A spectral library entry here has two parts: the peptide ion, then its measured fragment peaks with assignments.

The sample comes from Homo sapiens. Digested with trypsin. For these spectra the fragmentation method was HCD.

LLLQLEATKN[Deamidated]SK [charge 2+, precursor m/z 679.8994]
(120.081,21);
(129.102,27) = y1-H2O;
(131.118,5);
(133.086,11);
(136.076,54);
(147.113,19) = y1;
(175.119,9);
(177.113,5);
(199.181,29) = a2;
(201.123,9);
(213.086,5);
(216.137,5) = y2-H2O;
(227.176,54) = b2;
(234.145,88) = y2;
(239.095,11);
(242.150,23) = internal LQ;
(253.120,5);
(277.120,5);
(313.026,9);
(340.260,7) = b3;
(349.170,11) = y3;
(355.234,8) = internal LLQ;
(376.151,20);
(384.140,7);
(401.479,5);
(401.544,5);
(457.292,7);
(465.198,8);
(465.762,26);
(468.318,7) = b4;
(475.216,16);
(501.760,7) = y9-NH3^2+;
(510.274,8) = y9^2+;
(549.295,5);
(556.357,9);
(566.815,72) = y10^2+;
(581.401,7) = b5;
(599.660,9);
(599.990,6);
(614.971,6);
(623.354,24) = y11^2+;
(628.831,6);
(637.669,8);
(649.359,9) = y6;
(655.322,6);
(661.033,6);
(662.811,9);
(670.794,6);
(670.896,21) = precursor-H2O^2+;
(671.320,100);
(688.303,8);
(691.339,9);
(752.896,7);
(778.396,28) = y7;
(786.416,7);
(807.374,7);
(891.476,31) = y8;
(898.983,22);
(930.521,38);
(1019.539,27) = y9;
(1095.419,16);
(1125.654,89) = b10;
(1132.616,29) = y10;
(1348.225,6)
Match probability: 99%